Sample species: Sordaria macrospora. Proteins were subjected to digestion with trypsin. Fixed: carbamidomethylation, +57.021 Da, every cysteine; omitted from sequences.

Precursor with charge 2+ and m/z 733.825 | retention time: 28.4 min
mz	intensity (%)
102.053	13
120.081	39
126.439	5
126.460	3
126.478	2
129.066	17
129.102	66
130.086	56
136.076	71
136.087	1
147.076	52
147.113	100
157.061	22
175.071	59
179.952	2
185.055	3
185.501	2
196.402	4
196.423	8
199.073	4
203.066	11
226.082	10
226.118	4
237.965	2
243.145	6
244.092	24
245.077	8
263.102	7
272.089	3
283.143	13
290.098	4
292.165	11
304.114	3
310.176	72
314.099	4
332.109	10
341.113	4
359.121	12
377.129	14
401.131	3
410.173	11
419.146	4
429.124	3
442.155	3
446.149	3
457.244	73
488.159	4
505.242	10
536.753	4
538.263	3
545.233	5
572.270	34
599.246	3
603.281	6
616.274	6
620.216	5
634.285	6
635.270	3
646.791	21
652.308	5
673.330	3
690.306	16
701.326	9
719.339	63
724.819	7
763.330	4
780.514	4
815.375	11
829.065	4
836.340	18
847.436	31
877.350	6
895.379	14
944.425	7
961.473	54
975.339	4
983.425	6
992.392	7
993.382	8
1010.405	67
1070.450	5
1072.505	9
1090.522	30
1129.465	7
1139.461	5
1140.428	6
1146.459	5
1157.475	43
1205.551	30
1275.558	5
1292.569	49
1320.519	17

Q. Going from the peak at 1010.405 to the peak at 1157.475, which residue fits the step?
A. Gap: 147.070 | Match: phenylalanine (F) | Residue mass: 147.068

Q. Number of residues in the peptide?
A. It has 12 residues.

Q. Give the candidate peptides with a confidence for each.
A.
* SSSDENKFDFYK, 99%

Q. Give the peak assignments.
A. [(147.113, "y(1)"), (310.176, "y(2)"), (457.244, "y(3)"), (572.270, "y(4)"), (719.339, "y(5)"), (847.436, "y(6)"), (961.473, "y(7)"), (1090.522, "y(8)"), (1205.551, "y(9)"), (603.281, "y(9)²⁺"), (1292.569, "y(10)"), (646.791, "y(10)²⁺"), (690.306, "y(11)²⁺"), (175.071, "b(2)"), (377.129, "b(4)"), (620.216, "b(6)"), (895.379, "b(8)"), (1010.405, "b(9)"), (1157.475, "b(10)"), (129.102, "y(1)-H2O"), (130.086, "y(1)-NH3"), (292.165, "y(2)-H2O"), (701.326, "y(5)-H2O"), (1072.505, "y(8)-H2O"), (536.753, "y(8)-H2O²⁺"), (1275.558, "y(10)-NH3"), (157.061, "b(2)-H2O"), (244.092, "b(3)-H2O"), (359.121, "b(4)-H2O"), (488.159, "b(5)-H2O"), (992.392, "b(9)-H2O"), (993.382, "b(9)-NH3"), (1139.461, "b(10)-H2O"), (147.076, "a(2)"), (724.819, "prec-H2O²⁺"), (185.055, "internal SD-H2O"), (203.066, "internal SD"), (243.145, "internal NK"), (245.077, "internal DE"), (263.102, "internal FD"), (272.089, "internal SSD-H2O"), (290.098, "internal SSD"), (314.099, "internal SDE-H2O"), (332.109, "internal SDE"), (410.173, "internal FDF"), (446.149, "internal SDEN"), (505.242, "internal NKFD"), (538.263, "internal KFDF"), (120.081, "imm(F)"), (136.076, "imm(Y)")]

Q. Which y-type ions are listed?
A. y1, y2, y3, y4, y5, y6, y7, y8, y9, y10 and y11.